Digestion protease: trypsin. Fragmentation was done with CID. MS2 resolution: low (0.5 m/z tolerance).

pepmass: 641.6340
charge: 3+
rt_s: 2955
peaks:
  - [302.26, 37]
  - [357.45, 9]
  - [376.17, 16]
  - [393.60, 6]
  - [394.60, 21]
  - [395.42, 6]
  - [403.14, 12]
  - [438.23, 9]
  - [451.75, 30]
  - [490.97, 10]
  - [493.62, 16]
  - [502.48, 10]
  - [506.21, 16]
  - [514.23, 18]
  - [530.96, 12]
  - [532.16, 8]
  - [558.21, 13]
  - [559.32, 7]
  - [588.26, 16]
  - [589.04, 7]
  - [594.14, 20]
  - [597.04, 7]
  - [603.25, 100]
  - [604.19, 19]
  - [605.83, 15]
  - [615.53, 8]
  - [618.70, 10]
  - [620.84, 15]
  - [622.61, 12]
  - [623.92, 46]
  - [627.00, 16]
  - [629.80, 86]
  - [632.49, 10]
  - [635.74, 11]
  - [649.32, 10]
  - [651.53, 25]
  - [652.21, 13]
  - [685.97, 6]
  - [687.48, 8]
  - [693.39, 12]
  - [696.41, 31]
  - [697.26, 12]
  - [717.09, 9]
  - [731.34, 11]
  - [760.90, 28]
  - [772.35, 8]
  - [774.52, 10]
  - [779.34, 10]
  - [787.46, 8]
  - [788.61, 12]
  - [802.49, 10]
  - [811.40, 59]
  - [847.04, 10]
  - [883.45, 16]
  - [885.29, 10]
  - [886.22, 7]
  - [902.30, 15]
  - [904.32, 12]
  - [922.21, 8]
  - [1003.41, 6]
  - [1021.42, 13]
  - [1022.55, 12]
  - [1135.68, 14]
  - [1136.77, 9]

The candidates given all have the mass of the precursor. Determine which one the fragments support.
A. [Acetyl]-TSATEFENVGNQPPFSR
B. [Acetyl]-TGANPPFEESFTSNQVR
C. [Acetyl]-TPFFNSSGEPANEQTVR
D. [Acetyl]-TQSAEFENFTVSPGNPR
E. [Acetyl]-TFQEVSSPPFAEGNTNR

A.

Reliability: very high, 98%
Labelled peaks: {"y4": 506.21, "y5": 603.25, "y6": 731.34, "y8": 902.30, "y8^2+": 451.75, "y10^2+": 558.21, "y11^2+": 622.61, "y12^2+": 696.41, "y13^2+": 760.90, "y14^2+": 811.40, "y15^2+": 847.04, "b4": 403.14, "b8": 922.21, "b9": 1021.42, "b11^2+": 597.04, "y12-H2O^2+": 687.48, "b8-H2O": 904.32, "b9-H2O": 1003.41, "y5^2+ or b3": 302.26, "precursor-H2O^3+": 635.74, "y5 iso1": 604.19}